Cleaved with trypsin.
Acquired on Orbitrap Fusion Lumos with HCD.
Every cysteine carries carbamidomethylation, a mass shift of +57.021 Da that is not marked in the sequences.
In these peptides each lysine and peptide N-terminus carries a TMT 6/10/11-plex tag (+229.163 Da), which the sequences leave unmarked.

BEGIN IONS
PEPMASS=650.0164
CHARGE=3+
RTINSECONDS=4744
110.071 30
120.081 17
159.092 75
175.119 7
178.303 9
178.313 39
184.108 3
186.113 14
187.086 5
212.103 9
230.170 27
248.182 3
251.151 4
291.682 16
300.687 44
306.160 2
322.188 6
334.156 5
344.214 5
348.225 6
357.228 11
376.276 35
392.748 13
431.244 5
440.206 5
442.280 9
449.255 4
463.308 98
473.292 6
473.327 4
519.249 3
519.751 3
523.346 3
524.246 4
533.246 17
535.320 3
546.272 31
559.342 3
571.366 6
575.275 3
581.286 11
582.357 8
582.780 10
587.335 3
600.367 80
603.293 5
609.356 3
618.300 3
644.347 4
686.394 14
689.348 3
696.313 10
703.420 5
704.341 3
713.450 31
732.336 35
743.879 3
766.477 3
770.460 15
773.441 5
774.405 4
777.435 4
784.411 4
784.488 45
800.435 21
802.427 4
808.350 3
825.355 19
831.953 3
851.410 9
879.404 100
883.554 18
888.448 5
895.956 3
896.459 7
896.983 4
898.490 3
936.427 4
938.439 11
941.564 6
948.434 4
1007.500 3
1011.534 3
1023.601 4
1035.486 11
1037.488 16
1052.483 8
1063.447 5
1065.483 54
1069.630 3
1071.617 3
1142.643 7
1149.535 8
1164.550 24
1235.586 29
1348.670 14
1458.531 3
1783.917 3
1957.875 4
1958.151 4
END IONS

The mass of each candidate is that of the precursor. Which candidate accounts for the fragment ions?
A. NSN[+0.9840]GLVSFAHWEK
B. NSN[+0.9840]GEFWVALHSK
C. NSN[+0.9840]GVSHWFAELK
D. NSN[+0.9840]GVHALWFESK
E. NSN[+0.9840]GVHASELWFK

Option B. Count the b and y ions that match: 5 for A, 22 for B, 5 for C, 6 for D and 6 for E.

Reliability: very strong, 99%
Fragment matches: b_6 879.404, y_2 463.308, y_3 600.367, imm. W 159.092, b_7 1065.483, y_5 784.488, y_3++ 300.687, y_1 376.276, b_5 732.336, y_4 713.450, b_3 546.272, imm. H 110.071, b_9 1235.586, cleaved tag 230.170, b_8 1164.550, y_6 883.554, imm. F 120.081, a_7 1037.488, y_3-H2O++ 291.682, b_10 1348.670, y_5++ 392.748, y_4++ 357.228, a_6 851.410, y_6++ 442.280, y_3-H2O 582.357, internal ALH 322.188, y_4-H2O++ 348.225, internal FW 334.156, b_4 603.293, b_1 344.214, b_2 431.244, prec-NH3+++ 644.347, internal LH 251.151, y_7++ 535.320, a_5 704.341, y_5-H2O 766.477, y_7 1069.630, internal FW-CO 306.160